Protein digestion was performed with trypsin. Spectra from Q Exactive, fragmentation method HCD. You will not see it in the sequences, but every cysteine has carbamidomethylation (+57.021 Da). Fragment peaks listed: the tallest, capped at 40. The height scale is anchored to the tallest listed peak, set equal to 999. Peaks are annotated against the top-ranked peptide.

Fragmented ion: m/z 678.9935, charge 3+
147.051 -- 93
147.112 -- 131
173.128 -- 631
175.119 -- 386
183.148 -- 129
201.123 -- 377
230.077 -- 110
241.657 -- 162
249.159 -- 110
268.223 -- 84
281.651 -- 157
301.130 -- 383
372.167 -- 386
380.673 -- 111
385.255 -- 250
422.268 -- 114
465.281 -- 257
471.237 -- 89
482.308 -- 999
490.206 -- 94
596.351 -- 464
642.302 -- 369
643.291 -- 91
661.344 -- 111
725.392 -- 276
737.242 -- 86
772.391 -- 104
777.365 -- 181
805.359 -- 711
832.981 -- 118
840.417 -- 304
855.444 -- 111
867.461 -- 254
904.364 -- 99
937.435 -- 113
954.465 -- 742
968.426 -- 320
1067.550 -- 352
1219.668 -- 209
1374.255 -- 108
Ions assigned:
ion	m/z
y4	482.308
y8	954.465
b7	805.359
y5	596.351
b3	372.167
y1	175.119
b2	301.130
b6	642.302
y9	1067.550
b8	968.426
y7	840.417
y6	725.392
y4-NH3	465.281
y3	385.255
a7	777.365
y4++	241.657
y8-NH3	937.435
int. ND	230.077
b4	471.237
Call: YHAVGNYYLNDENPPLR
Assignment confidence: high, 99%
Monoisotopic mass: 2033.9595 Da
Precursor mass error: -0.4 ppm
Intensity explained: 67%
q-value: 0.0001
Neutral mass: 2033.959 Da
Stretches of unproven order: Y1-H2, G5-N6, P15-L16